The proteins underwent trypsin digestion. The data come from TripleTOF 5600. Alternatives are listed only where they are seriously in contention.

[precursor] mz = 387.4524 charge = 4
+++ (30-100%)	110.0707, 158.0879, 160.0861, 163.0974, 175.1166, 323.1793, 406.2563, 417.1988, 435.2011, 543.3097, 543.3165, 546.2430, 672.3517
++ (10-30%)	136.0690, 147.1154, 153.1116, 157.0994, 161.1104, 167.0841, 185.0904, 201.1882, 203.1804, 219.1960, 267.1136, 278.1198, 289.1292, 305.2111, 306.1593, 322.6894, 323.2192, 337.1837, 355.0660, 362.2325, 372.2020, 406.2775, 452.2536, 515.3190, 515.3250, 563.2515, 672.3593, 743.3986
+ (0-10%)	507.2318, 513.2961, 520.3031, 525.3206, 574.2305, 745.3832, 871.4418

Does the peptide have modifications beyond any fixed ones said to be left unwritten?
Yes. The peptide carries the following: an iTRAQ 8-plex tag on the N-terminus.

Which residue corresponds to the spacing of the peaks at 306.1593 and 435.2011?
Gap 129.0418: glutamate (E), residue mass 129.0426.

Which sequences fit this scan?
[iTRAQ8plex]-THEAQIQEMR
Reliability: 0.99

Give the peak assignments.
- 110.0707: immonium H
- 175.1166: y(1)
- 289.1292: y(2)-NH3
- 305.2111: tag ion
- 306.1593: y(2)
- 372.2020: b(4) 2+
- 406.2563: b(1)
- 417.1988: y(3)-H2O
- 435.2011: y(3)
- 515.3250: a(2)
- 543.3165: b(2)
- 546.2430: y(4)-NH3
- 563.2515: y(4)
- 672.3593: b(3)
- 743.3986: b(4)
- 871.4418: b(5)

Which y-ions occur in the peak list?
y1, y2, y3 and y4.

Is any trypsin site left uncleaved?
Count: 0.

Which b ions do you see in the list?
b1, b2, b3, b4 and b5.

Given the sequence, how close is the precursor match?
The theoretical value, m/z 387.4542, yields a relative error of -4.6 ppm.